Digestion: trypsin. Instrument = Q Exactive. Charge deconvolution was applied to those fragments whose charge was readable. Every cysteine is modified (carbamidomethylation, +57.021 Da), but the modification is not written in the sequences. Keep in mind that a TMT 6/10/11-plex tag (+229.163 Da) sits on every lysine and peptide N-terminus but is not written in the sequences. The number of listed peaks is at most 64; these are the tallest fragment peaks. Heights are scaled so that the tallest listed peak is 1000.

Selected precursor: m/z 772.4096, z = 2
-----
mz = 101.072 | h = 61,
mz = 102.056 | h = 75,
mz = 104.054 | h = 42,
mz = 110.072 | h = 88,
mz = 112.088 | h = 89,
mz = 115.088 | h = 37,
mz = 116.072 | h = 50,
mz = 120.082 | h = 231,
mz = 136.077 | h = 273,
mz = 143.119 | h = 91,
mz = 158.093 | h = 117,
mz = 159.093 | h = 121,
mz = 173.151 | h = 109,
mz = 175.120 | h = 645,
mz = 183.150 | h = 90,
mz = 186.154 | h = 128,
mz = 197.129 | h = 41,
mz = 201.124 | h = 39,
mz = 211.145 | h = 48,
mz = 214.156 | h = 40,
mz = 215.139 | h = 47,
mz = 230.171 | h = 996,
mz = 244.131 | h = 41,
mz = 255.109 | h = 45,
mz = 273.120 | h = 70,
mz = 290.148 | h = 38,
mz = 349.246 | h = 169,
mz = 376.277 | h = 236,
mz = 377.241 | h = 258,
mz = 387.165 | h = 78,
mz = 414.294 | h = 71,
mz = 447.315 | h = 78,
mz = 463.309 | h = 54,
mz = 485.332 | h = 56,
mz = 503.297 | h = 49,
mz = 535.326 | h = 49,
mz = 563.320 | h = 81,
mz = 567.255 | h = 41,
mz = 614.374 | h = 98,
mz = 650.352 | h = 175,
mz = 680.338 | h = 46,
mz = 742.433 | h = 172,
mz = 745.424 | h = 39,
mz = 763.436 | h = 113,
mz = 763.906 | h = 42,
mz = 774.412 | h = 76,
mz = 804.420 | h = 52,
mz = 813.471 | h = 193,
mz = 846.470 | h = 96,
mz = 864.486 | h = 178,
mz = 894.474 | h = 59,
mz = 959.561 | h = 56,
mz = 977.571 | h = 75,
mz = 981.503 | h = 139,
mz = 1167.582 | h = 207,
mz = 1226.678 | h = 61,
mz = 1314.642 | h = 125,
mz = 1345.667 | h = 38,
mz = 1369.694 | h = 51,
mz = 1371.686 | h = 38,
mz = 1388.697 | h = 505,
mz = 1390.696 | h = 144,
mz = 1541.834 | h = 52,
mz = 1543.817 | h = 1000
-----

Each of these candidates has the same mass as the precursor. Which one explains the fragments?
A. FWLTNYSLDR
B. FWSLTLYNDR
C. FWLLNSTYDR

Chosen: B (FWSLTLYNDR). For the b and y ions, the match counts are 7 for A, 14 for B and 7 for C.

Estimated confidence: firm
Peak identities: imm(R-NH3) 112.088 | imm(F) 120.082 | imm(Y) 136.077 | y_1-NH3 158.093 | imm(W) 159.093 | y_1 175.120 | whole tag 230.171 | y_2-NH3 273.120 | y_2 290.148 | a_1 349.246 | b_1 377.241 | y_3-NH3 387.165 | a_2 535.326 | b_2 563.320 | y_4 567.255 | b_3 650.352 | y_5 680.338 | b_4-H2O 745.424 | b_4 763.436 | precursor-NH3++ 763.906 | b_5-H2O 846.470 | b_5 864.486 | y_7 894.474 | b_6-H2O 959.561 | b_6 977.571 | y_8 981.503 | y_9 1167.582 | b_9 1369.694 | precursor 1543.817